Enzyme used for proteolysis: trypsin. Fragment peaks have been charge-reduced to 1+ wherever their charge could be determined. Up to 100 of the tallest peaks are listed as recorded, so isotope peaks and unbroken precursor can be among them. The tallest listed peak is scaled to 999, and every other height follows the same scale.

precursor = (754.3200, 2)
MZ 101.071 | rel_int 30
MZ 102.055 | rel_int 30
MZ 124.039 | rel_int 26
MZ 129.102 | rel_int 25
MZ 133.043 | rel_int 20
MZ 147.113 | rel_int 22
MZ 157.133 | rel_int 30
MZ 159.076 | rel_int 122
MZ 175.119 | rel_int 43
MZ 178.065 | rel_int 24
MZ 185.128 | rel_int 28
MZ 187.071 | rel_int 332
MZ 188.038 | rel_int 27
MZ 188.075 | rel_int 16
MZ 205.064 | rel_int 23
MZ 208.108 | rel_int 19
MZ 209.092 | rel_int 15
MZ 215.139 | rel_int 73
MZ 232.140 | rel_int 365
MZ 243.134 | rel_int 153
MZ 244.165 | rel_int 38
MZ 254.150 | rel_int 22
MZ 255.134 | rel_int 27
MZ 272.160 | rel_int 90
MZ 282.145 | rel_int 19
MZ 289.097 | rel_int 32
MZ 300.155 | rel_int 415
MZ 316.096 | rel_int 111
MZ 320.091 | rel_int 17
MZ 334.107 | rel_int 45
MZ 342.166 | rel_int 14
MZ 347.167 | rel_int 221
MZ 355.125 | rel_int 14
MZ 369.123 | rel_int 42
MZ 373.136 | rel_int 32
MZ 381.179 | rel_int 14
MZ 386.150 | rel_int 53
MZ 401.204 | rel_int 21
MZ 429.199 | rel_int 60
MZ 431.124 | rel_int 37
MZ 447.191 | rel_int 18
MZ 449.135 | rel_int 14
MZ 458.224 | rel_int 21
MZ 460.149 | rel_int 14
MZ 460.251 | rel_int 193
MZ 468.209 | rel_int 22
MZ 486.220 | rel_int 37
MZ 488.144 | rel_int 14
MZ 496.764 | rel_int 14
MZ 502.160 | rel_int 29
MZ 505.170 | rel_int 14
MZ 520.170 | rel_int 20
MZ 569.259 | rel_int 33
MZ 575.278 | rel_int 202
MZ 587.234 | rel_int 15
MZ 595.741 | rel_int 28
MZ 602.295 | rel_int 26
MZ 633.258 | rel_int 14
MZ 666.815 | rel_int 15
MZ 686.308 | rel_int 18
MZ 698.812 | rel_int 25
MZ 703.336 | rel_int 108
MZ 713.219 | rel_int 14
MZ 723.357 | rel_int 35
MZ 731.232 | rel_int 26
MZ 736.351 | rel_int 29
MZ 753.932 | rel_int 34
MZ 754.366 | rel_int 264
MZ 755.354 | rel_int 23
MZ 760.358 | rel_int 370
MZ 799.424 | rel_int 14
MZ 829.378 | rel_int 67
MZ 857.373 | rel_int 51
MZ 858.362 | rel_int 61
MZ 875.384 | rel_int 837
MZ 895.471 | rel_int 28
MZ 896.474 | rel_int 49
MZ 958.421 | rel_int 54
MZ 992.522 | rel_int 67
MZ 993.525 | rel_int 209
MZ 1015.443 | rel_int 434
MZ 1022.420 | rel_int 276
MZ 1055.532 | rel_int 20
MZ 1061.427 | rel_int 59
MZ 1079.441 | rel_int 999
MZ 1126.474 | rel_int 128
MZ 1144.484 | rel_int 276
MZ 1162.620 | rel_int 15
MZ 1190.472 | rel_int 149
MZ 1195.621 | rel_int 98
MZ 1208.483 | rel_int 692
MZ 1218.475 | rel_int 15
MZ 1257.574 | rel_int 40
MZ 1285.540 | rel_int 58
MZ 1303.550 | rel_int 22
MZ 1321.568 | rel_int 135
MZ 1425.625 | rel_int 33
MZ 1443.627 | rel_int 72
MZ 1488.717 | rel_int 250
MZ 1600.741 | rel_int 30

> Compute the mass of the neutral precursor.
It is 1506.625 Da, since (m/z − 1.00728) × 2 gives that value.

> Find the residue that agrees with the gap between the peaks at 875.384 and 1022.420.
gap=147.036; residue=methionine (M) with oxidation; residue mass=147.035

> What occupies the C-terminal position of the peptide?
R (arginine).

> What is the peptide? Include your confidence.
DAIEGM[Oxidation]N[Deamidated]GQDLDGR (0.99)

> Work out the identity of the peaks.
175.119 → y_1+
232.140 → y_2+
347.167 → y_3+
460.251 → y_4+
575.278 → y_5+
703.336 → y_6+
760.358 → y_7+
875.384 → y_8+
1022.420 → y_9+
1079.441 → y_10+
1208.483 → y_11+
1321.568 → y_12+
187.071 → b_2+
300.155 → b_3+
429.199 → b_4+
486.220 → b_5+
633.258 → b_6+
686.308 → y_6-NH3+
857.373 → y_8-H2O+
858.362 → y_8-NH3+
958.421 → y_9-CH4SO+
1015.443 → y_10-CH4SO+
1061.427 → y_10-H2O+
1144.484 → y_11-CH4SO+
1190.472 → y_11-H2O+
595.741 → y_11-H2O++
1257.574 → y_12-CH4SO+
1303.550 → y_12-H2O+
282.145 → b_3-H2O+
468.209 → b_5-H2O+
569.259 → b_6-CH4SO+
159.076 → a_2+
272.160 → a_3+
401.204 → a_4+
458.224 → a_5+
157.133 → int(AI-CO)
185.128 → int(AI)
205.064 → int(GM[Oxidation])
215.139 → int(IE-CO)
243.134 → int(IE)
316.096 → int(EGM[Oxidation]-H2O)
320.091 → int(GM[Oxidation]N[Deamidated])
334.107 → int(EGM[Oxidation])
447.191 → int(IEGM[Oxidation])
449.135 → int(EGM[Oxidation]N[Deamidated])
101.071 → Imm-Q
102.055 → Imm-E
188.075 → b_2+ isotope

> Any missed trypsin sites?
No, none.

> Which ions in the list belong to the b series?
b2, b3, b4, b5 and b6.

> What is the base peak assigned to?
The ion observed at m/z 1079.441 is y_10+. It represents the last 10 residues (GMNGQDLDGR), charge 1+.